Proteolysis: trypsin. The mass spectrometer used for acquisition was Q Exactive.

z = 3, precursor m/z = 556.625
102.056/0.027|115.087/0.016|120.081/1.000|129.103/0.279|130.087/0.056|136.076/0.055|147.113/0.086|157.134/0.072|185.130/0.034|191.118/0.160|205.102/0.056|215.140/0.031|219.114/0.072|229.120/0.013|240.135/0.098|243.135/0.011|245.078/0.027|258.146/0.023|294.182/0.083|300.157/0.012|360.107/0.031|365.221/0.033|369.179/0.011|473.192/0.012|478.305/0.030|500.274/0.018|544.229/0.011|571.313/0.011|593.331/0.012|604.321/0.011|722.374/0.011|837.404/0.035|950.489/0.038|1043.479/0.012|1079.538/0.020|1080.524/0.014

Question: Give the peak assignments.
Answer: 102.056: immonium E, 120.081: immonium F, 129.103: y1-H2O, 130.087: y1-NH3, 147.113: y1, 157.134: internal-AL-CO, 185.130: internal-AL, 191.118: a2, 215.140: internal-LE-CO, 219.114: b2, 229.120: internal-LD, 240.135: internal-EK-H2O, 243.135: internal-LE, 245.078: internal-DE, 258.146: internal-EK, 294.182: y2, 300.157: internal-DLA, 360.107: internal-DED, 365.221: y3, 473.192: internal-LDED, 478.305: y4, 500.274: internal-LEKE, 593.331: y5, 604.321: y10++, 722.374: y6, 837.404: y7, 950.489: y8, 1079.538: y9

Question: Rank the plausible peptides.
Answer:
  FALEKELDEDLAFK	firm, 99%

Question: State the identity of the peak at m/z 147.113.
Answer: m/z 147.113 corresponds to y1, i.e. the last residue (K), charge 1+.

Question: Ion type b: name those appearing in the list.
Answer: b2.

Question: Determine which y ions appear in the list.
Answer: y1, y2, y3, y4, y5, y6, y7, y8, y9 and y10.